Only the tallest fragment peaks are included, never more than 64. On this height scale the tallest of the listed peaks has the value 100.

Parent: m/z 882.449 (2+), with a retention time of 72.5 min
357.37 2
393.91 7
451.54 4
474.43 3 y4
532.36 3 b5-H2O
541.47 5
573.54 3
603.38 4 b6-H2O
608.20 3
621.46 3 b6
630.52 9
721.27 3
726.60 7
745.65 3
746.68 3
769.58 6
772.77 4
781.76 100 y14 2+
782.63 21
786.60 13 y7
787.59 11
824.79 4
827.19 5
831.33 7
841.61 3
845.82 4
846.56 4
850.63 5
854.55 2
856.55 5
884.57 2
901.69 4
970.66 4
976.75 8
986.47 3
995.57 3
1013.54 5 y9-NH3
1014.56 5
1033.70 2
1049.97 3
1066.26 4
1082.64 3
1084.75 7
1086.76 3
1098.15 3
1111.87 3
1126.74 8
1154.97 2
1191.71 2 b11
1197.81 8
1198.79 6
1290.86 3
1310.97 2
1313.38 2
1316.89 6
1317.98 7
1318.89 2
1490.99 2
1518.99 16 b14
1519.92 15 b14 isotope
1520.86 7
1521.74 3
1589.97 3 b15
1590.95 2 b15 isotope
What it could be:
#1 SDAYLALEDGRVVEAR [0.99]
PTMs: none
Chemical formula: C75H122N22O27
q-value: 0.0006
Source protein: Carbamoyl phosphate synthase small chain (carA, A0A8T5CVL4)
Position in protein: 2-17
Organism: Haloferax volcanii
Order taken from the database: S1-D2, A3-A6, L7-D9, G10-R11, V13-E14

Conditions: The sample is from Haloferax volcanii. Sample details: material: cytoplasmic extract, nickel affinity eluate; extract: His6-tag co-affinity isolation, tryptic digest. Digestion was done with trypsin. The measurements used LTQ Orbitrap Velos as the mass spectrometer and CID for fragmentation. The fragment scans are low resolution (about ±0.5 m/z).